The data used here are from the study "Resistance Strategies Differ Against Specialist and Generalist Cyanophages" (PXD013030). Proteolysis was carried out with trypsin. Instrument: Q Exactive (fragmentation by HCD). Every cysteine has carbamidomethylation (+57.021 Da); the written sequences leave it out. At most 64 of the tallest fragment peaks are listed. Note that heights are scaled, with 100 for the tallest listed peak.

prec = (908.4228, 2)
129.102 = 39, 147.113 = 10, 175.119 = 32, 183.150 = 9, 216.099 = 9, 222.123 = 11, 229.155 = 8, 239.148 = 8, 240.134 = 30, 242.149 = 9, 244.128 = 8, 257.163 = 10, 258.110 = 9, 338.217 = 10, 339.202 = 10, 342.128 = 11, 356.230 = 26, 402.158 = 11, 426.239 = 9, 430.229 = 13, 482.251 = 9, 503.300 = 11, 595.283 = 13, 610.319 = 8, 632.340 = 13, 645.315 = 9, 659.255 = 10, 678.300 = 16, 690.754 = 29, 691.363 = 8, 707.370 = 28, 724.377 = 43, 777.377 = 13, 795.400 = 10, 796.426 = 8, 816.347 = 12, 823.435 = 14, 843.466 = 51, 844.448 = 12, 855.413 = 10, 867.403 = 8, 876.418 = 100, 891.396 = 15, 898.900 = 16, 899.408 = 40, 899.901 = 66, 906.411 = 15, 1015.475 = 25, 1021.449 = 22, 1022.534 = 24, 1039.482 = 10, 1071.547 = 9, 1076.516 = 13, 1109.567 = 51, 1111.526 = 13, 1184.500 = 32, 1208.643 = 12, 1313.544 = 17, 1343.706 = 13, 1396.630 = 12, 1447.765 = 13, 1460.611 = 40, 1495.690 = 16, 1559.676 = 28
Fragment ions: 175.119 y1 +R, 678.300 y5, 906.411 y7 +EV, 1184.500 y9 +YD, 1313.544 y10 +E, 1460.611 y11 +F, 1559.676 y12 +V, 257.163 b2 +KQ, 356.230 b3 +V, 503.300 b4 +F, 632.340 b5 +E, 795.400 b6 +Y, 1039.482 b8 +DE, 1495.690 y12-CH4SO, 239.148 b2-H2O, 240.134 b2-NH3, 338.217 b3-H2O, 339.202 b3-NH3, 876.418 precursor-CH4SO++, 899.408 precursor-H2O++, 899.901 precursor-NH3++
Candidate sequences:
#1 KQVFEYDEVM[Oxidation]NNQR | 0.99
Modifications: oxidation on M10
Monoisotopic mass: 1814.8257 Da
Mass error: +2.9 ppm
Intensity explained: 44%
Bonds covered: 9 of 13
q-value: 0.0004
Order taken from the database: K1-Q2, M10-Q13